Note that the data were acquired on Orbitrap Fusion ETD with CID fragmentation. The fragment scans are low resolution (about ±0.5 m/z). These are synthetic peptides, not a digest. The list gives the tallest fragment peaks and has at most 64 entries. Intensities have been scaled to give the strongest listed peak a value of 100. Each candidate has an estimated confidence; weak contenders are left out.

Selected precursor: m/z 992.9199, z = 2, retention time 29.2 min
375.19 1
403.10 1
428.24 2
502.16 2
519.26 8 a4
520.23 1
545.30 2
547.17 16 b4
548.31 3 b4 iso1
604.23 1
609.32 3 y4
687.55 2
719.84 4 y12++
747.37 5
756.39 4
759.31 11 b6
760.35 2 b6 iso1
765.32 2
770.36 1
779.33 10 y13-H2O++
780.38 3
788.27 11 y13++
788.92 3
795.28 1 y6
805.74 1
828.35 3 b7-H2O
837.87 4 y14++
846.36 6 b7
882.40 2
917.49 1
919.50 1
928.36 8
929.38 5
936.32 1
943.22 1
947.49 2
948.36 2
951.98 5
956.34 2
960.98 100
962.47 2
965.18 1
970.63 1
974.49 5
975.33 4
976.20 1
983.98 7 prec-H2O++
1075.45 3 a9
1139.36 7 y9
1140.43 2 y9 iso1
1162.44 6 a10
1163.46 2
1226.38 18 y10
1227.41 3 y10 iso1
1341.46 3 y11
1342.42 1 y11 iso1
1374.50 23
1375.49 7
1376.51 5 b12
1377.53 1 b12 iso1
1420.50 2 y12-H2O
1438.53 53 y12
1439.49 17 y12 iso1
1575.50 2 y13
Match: FYVHPDSPC(+57.02)SGETWM(+15.99)R [0.98]
Mods: carbamidomethylation on C9 and oxidation on M15; Chemical formula: C87H121N23O27S2; Theoretical neutral mass: 1983.8244 Da; Share of listed intensity explained: 51%; Cleavages seen: 8 of 15; Measured neutral mass: 1983.825 Da